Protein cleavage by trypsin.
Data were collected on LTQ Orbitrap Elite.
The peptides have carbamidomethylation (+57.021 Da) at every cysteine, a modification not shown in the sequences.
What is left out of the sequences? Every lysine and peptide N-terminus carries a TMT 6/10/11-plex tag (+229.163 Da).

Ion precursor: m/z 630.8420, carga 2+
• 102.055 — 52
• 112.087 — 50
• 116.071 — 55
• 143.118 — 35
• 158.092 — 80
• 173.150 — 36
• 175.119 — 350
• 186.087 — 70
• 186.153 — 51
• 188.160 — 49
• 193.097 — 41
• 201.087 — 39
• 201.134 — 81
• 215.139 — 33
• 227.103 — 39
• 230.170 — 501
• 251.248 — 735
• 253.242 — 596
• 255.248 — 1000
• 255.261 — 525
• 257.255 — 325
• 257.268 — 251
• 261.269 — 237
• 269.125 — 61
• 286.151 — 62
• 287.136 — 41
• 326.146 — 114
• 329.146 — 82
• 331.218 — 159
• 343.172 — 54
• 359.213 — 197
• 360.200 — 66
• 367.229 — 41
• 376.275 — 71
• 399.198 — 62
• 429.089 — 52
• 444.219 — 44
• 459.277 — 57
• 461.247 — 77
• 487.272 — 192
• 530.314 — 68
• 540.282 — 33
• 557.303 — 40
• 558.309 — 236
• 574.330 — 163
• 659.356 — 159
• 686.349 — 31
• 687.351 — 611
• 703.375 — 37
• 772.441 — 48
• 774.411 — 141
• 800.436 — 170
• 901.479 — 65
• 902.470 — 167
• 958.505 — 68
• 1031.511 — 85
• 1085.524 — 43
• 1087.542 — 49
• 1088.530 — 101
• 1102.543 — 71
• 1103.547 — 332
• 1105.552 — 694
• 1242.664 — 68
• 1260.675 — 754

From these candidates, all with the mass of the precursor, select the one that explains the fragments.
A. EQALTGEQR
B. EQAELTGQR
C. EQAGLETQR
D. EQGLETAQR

Candidate B. Matches (b and y ions) = 9 for A, 14 for B, 8 for C and 6 for D.

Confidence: secure
Marked peaks:
ion	m/z
E immonium	102.055
R-NH3 immonium	112.087
y1-NH3+	158.092
y1+	175.119
cleaved tag	230.170
int TGQ-H2O	269.125
y2-NH3+	286.151
int TGQ	287.136
int QAE	329.146
a1+	331.218
y3-NH3+	343.172
b1+	359.213
y3+	360.200
y4-NH3+	444.219
a2+	459.277
y4+	461.247
b2+	487.272
a3+	530.314
y5-NH3+	557.303
b3+	558.309
y5+	574.330
a4+	659.356
y6-NH3+	686.349
b4+	687.351
y6+	703.375
a5+	772.441
y7+	774.411
b5+	800.436
b6+	901.479
y8+	902.470
b7+	958.505
prec+	1260.675